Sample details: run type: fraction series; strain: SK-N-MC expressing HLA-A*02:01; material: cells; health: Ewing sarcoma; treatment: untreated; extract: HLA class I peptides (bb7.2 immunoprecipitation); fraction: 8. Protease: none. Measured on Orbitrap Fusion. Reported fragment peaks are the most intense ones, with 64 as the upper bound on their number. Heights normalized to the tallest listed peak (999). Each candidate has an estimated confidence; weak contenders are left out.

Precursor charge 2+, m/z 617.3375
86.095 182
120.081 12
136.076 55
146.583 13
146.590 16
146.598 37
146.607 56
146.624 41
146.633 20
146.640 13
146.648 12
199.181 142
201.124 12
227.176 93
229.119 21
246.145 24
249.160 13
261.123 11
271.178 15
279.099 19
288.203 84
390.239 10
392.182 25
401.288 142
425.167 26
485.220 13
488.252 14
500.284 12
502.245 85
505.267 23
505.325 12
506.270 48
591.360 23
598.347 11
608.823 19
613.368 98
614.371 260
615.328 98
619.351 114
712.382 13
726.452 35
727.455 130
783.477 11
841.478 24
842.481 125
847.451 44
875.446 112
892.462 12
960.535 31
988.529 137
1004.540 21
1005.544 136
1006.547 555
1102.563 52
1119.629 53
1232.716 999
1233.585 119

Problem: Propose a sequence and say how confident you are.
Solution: RVMDIPYLNL 99%

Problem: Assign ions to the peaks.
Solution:
immonium L/I: 86.095
immonium Y: 136.076
y2-NH3: 229.119
y2: 246.145
b4-NH3: 485.220
int. PYLN: 488.252
b4: 502.245
y4-NH3: 505.267
prec-NH3++: 608.823
b5: 615.328
y5: 619.351
b6: 712.382
y7: 847.451
b7: 875.446
a8: 960.535
b8: 988.529
b9: 1102.563

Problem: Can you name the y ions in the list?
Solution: y2, y5 and y7.